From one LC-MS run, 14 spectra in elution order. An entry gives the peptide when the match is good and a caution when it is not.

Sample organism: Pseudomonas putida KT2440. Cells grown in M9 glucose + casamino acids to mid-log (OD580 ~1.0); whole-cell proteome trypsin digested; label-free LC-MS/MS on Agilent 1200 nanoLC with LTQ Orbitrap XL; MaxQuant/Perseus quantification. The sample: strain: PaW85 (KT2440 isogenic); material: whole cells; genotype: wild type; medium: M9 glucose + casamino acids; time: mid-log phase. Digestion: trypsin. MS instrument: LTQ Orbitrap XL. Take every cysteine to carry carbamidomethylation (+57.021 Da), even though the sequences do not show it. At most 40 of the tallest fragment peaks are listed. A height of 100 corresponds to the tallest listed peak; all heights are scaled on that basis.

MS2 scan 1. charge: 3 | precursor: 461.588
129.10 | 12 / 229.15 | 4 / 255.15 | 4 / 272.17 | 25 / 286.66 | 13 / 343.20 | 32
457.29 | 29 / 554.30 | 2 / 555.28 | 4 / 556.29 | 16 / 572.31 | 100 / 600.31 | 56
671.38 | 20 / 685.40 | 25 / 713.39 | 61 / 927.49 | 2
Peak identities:
m/z 272.17: y2+
m/z 927.49: y8+
m/z 255.15: y2-NH3+
Matches:
#1 RQVAELINADPR picked at isotope +1	50%
#2 anything else	50%
Observed mass: 1381.742 Da (M+1 peak)

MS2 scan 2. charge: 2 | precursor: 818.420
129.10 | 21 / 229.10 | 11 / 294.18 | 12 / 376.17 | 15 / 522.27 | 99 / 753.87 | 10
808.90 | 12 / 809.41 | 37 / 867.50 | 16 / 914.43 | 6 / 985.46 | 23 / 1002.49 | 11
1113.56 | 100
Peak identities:
m/z 294.18: y2+
m/z 522.27: y4+
m/z 914.43: b8+
m/z 985.46: b9+
m/z 1113.56: b10+
m/z 129.10: y1-H2O+
m/z 808.90: p-H2O++
m/z 809.41: p-NH3++
m/z 229.10: internal-PM
m/z 376.17: internal-PMF
Matches:
#1 SRVNAEQEAKPMFK picked at isotope +1	90%
Bond coverage: 4 of 13
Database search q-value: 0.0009
Observed mass: 1634.825 Da (M+1 peak)

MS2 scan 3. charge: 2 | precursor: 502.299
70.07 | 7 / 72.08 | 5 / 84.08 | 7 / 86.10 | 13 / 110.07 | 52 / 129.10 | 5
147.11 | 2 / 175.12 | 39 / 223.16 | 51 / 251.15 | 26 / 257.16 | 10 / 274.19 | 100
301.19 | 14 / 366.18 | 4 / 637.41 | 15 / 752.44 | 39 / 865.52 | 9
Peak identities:
m/z 175.12: y1+
m/z 637.41: y5+
m/z 752.44: y6+
m/z 865.52: y7+
m/z 251.15: b2+
m/z 366.18: b3+
m/z 223.16: a2+
m/z 72.08: imm(V)
m/z 86.10: imm(L/I)
m/z 110.07: imm(H)
Matches:
#1 HIDHLVLR picked at isotope +1	98%
Bond coverage: 4 of 7
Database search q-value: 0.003
Observed mass: 1002.583 Da (M+1 peak)

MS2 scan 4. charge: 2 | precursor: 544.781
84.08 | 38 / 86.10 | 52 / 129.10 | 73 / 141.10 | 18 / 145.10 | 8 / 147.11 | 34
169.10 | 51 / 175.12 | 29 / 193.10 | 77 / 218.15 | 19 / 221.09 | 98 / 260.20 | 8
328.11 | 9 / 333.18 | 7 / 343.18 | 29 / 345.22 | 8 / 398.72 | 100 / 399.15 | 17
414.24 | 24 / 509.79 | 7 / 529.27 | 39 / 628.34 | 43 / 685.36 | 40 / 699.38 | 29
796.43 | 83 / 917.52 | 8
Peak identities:
m/z 175.12: y1+
m/z 414.24: y4+
m/z 529.27: y5+
m/z 628.34: y6+
m/z 699.38: y7+
m/z 796.43: y8+
m/z 398.72: y8++
m/z 221.09: b2+
m/z 193.10: a2+
m/z 141.10: internal-AP-CO
m/z 169.10: internal-AP
Matches:
#1 GYAPAVDAAPR picked at isotope +1	98%
Bond coverage: 7 of 10
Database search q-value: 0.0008
Observed mass: 1087.547 Da (M+1 peak)

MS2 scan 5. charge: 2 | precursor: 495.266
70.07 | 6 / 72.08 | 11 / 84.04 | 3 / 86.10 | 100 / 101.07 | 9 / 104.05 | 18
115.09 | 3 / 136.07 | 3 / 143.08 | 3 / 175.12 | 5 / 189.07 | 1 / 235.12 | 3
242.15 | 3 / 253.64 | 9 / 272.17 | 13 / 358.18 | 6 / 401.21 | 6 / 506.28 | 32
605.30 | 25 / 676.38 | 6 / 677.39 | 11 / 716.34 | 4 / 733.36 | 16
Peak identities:
m/z 175.12: y1+
m/z 401.21: y3+
m/z 605.30: y5+
m/z 733.36: y6+
m/z 143.08: b2+
m/z 716.34: y6-NH3+
m/z 358.18: y6-H2O++
m/z 115.09: a2+
m/z 242.15: internal-IQ
m/z 70.07: imm(P)
m/z 84.04: imm(E-H2O)
m/z 86.10: imm(L/I)
m/z 101.07: imm(Q)
Matches:
#1 AAIQGFPER picked at isotope +1	99%
Bond coverage: 5 of 8
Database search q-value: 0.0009
Observed mass: 988.517 Da (M+1 peak)

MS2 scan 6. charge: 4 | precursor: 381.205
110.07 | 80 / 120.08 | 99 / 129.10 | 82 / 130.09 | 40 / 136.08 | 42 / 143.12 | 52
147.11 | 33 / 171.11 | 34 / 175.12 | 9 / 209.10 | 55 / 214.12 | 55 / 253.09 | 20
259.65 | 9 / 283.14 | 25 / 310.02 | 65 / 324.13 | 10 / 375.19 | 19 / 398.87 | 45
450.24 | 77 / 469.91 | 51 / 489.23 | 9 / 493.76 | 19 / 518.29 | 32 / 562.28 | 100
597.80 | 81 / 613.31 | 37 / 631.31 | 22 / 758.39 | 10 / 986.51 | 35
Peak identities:
m/z 147.11: y1+
m/z 758.39: y6+
m/z 986.51: y8+
m/z 493.76: y8++
m/z 562.28: y9++
m/z 375.19: y9+++
m/z 597.80: y10++
m/z 398.87: y10+++
m/z 469.91: y13+++
m/z 171.11: b2+
m/z 129.10: y1-H2O+
m/z 130.09: y1-NH3+
m/z 143.12: a2+
m/z 209.10: internal-AH
m/z 214.12: internal-GGV
m/z 253.09: internal-HD
m/z 324.13: internal-AHD
m/z 110.07: imm(H)
Matches:
#1 IGGVAHDLPRGWDK picked at isotope +1	99%
Bond coverage: 7 of 13
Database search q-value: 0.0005
Observed mass: 1520.791 Da (M+1 peak)

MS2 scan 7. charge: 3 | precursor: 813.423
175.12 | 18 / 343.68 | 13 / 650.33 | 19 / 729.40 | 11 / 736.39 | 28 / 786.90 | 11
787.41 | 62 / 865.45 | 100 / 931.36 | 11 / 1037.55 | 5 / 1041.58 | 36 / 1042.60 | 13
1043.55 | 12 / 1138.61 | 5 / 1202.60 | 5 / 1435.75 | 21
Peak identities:
m/z 175.12: y1+
m/z 865.45: y7+
m/z 1202.60: y10+
m/z 650.33: y11++
m/z 736.39: y19+++
m/z 1037.55: b9+
m/z 1138.61: b10+
m/z 1435.75: b13+
m/z 786.90: b14++
Matches:
#1 TEPRPLTLETPAEHPFAEFVR picked at isotope +1	90%
Bond coverage: 7 of 20
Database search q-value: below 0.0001
Observed mass: 2437.247 Da (M+1 peak)

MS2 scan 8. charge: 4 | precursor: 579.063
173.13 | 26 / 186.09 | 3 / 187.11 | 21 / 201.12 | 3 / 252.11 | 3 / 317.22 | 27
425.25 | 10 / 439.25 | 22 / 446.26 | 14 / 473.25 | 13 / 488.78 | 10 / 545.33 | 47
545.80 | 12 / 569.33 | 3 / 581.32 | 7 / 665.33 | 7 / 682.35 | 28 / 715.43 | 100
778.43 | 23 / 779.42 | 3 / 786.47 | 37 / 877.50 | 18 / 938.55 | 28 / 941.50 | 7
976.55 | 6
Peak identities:
m/z 317.22: y3+
m/z 446.26: y4+
m/z 545.33: y5+
m/z 715.43: y7+
m/z 786.47: y8+
m/z 252.11: b2+
m/z 665.33: b6+
m/z 778.43: b7+
m/z 877.50: b8+
m/z 439.25: b8++
m/z 976.55: b9+
m/z 488.78: b9++
m/z 545.80: b10++
m/z 581.32: b11++
m/z 682.35: b13++
m/z 186.09: internal-NA
Matches:
#1 NHKDVAIVVNASDYAGIVEGLK picked at isotope +1	95%
Bond coverage: 13 of 21
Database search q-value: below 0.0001
Observed mass: 2312.223 Da (M+1 peak)

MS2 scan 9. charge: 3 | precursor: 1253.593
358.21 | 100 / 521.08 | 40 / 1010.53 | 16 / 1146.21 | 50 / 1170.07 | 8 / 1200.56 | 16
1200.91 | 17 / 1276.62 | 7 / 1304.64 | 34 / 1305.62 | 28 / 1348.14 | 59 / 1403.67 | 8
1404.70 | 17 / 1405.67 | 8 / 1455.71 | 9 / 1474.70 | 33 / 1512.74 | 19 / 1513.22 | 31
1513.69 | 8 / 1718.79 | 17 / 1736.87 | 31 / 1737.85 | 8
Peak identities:
m/z 1170.07: y21++
m/z 1304.64: y24++
m/z 1348.14: y25++
m/z 1404.70: y26++
m/z 1512.74: y28++
m/z 1718.79: b32-NH3++
Matches:
#1 SAYPWQDTLSGPDSLAQMQLNNPDASGNIRPQER picked at isotope +2	55%
#2 anything else	45%
Observed mass: 3757.757 Da (M+2 peak)

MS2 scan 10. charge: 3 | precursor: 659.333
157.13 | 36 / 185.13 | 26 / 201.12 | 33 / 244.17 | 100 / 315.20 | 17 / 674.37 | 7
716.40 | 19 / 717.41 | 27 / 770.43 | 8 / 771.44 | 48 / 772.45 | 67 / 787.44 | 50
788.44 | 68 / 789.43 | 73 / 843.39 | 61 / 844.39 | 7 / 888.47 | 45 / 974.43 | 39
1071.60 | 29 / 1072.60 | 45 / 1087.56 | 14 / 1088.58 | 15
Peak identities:
m/z 674.37: y6+
m/z 888.47: y8+
m/z 843.39: b8+
m/z 974.43: b9+
Matches:
#1 DRAQSVADMLVDLGIDEK picked at isotope +1	60%
#2 anything else	40%
Observed mass: 1974.977 Da (M+1 peak)

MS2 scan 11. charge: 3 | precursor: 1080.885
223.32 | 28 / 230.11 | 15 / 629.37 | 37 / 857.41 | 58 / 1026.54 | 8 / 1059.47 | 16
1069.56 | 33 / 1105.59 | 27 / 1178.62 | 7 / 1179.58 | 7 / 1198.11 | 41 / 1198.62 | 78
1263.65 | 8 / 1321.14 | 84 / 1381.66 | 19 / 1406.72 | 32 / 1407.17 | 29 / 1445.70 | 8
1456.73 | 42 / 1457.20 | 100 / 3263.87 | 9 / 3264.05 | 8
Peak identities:
m/z 1179.58: y10+
m/z 1445.70: y12+
m/z 1069.56: y19++
m/z 1198.11: y22++
m/z 1263.65: y23++
m/z 1321.14: y24++
m/z 1456.73: y27++
m/z 230.11: b3+
m/z 1198.62: y22++ M+1
Matches:
#1 GATVTGIDMGEAPLAVAQLHQ[Deamidated]LESGVQVEYR	40%
#2 GATVTGIDMGEAPLAVAQLHQLESGVEVEYR	35%
#3 GATVTGIDMGEAPLAVAQLHQLESGVQ[Deamidated]VEYR	5%
#4 anything else	20%
Observed mass: 3239.633 Da

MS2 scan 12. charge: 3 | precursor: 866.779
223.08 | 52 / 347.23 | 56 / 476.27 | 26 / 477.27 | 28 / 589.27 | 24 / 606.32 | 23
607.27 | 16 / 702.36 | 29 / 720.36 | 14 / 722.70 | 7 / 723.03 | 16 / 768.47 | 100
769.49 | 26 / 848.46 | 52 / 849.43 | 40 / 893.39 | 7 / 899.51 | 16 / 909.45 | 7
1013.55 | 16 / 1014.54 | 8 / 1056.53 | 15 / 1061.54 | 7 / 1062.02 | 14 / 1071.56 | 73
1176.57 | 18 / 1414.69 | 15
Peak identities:
m/z 768.47: y7+
m/z 899.51: y8+
m/z 1014.54: y9+
m/z 1071.56: y10+
m/z 1056.53: b10+
Matches:
#1 LMQAHGGTLFLDEIGDMPLALQAR picked at isotope +1	90%
Bond coverage: 5 of 23
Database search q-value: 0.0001
Observed mass: 2597.315 Da (M+1 peak)

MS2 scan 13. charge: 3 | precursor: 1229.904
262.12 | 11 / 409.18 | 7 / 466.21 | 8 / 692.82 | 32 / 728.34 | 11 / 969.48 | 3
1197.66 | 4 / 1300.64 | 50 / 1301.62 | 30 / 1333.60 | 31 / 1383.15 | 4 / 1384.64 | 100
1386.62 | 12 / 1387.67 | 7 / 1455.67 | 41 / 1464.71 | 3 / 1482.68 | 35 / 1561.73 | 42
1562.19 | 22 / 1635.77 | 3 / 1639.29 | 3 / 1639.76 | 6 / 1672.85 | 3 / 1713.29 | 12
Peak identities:
m/z 969.48: y8+
m/z 1384.64: y12+
m/z 692.82: y12++
m/z 1455.67: y13+
m/z 728.34: y13++
m/z 1333.60: y23++
m/z 1383.15: y24++
m/z 1482.68: y26++
m/z 1561.73: y28++
m/z 1639.76: y30++
m/z 1713.29: y31++
m/z 262.12: b2+
m/z 409.18: b3+
m/z 466.21: b4+
Matches:
#1 NFFGVSAAQVSQ[Deamidated]DLTEYEMIAPGNFVYDSDSKR picked at isotope +1	85%
#2 anything else	15%
Bond coverage: 10 of 32
Observed mass: 3686.690 Da (M+1 peak)

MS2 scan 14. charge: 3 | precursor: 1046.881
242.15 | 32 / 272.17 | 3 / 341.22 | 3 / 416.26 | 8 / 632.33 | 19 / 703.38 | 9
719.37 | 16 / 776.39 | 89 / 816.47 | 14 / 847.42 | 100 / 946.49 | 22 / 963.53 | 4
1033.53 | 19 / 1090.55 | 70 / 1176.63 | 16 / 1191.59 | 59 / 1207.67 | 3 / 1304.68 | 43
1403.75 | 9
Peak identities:
m/z 416.26: y3+
m/z 719.37: y6+
m/z 776.39: y7+
m/z 847.42: y8+
m/z 946.49: y9+
m/z 1033.53: y10+
m/z 1090.55: y11+
m/z 1191.59: y12+
m/z 1304.68: y13+
m/z 1403.75: y14+
m/z 242.15: b2+
m/z 341.22: b3+
m/z 632.33: b5+
m/z 703.38: b6+
m/z 816.47: b7+
m/z 963.53: b8+
m/z 1176.63: b10+
Matches:
#1 LQVQYALFNVATEQQVLTGSVAGSTDQLR picked at isotope +2	95%
Bond coverage: 17 of 28
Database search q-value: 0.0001
Observed mass: 3137.621 Da (M+2 peak)